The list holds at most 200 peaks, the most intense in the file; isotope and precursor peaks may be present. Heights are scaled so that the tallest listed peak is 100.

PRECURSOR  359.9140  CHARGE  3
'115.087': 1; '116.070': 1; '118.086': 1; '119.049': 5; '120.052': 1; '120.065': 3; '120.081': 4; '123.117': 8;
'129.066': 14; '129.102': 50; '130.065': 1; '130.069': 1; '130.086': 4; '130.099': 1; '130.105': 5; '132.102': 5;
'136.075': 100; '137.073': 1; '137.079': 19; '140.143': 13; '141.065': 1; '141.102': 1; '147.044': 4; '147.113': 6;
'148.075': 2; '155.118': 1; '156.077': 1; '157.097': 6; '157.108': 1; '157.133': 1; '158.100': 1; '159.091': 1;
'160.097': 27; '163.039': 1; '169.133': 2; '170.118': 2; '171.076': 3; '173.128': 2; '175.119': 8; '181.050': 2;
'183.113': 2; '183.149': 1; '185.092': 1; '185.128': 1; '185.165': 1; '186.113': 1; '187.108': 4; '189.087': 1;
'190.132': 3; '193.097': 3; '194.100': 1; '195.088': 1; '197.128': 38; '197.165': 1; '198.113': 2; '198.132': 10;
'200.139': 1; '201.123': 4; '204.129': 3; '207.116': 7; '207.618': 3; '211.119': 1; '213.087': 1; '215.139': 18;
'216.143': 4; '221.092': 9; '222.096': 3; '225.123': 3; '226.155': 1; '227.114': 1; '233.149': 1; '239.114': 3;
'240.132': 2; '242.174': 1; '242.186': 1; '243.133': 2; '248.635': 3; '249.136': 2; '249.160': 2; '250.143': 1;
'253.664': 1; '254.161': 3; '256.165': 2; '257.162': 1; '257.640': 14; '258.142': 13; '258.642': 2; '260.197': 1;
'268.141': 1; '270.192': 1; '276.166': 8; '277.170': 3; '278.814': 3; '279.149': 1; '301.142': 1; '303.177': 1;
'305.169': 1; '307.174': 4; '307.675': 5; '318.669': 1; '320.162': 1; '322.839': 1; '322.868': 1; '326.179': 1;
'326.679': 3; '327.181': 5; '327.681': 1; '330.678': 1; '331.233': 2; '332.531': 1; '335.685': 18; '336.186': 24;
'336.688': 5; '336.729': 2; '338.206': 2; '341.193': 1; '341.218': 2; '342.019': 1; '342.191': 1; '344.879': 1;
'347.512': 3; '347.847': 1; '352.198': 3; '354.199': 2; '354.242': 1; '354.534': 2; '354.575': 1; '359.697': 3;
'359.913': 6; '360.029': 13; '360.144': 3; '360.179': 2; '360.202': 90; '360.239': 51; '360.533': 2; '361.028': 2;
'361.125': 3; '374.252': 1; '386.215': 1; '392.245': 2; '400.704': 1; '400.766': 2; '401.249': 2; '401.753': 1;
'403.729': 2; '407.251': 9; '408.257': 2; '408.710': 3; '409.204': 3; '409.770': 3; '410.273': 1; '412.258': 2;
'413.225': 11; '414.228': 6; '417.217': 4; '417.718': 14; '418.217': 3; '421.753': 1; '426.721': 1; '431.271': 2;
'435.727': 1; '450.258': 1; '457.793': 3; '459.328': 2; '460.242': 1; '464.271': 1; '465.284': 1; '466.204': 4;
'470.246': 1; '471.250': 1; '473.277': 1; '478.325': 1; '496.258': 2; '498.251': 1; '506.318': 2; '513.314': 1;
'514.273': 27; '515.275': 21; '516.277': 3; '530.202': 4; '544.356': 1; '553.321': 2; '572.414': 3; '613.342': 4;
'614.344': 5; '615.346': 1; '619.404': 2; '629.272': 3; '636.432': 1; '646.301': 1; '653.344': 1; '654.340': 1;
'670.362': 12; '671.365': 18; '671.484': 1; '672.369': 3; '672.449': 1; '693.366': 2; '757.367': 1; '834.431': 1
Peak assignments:
129.102: y1-H2O+
130.086: y1-NH3+
147.113: y1+
204.129: b3++
242.186: y2-H2O+
253.664: b4++
260.197: y2+
270.192: b2+
331.233: y3+
354.242: prec-NH3+++
354.575: prec-NH3+++ 13C
359.913: prec+++
374.252: b6++
400.766: b7-H2O++
407.251: b3+
408.257: b3+ 13C
409.770: b7++
410.273: b7++ 13C
459.328: y4+
478.325: a4+
506.318: b4+
572.414: y5+
619.404: b5+
671.484: y6+
ID: RLHVLKALK, probability 0.90
Modified residues: none | Explained intensity: 11% | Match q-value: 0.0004 | From protein: Cytosolic phospholipase A2 gamma (PLA2G4C, Q9UP65) | Taxon: Homo sapiens | Observed mass: 1076.720 Da

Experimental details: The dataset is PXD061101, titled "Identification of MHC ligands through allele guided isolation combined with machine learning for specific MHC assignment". Organism(s): Homo sapiens. Experimental condition: strain: LP-1; material: cell line MHC class I immunopeptides; extract: sequential acetonitrile elution (mix). Peptides analyzed as is, no protease digest. The mass spectrometer used was Q Exactive, with HCD as the fragmentation method.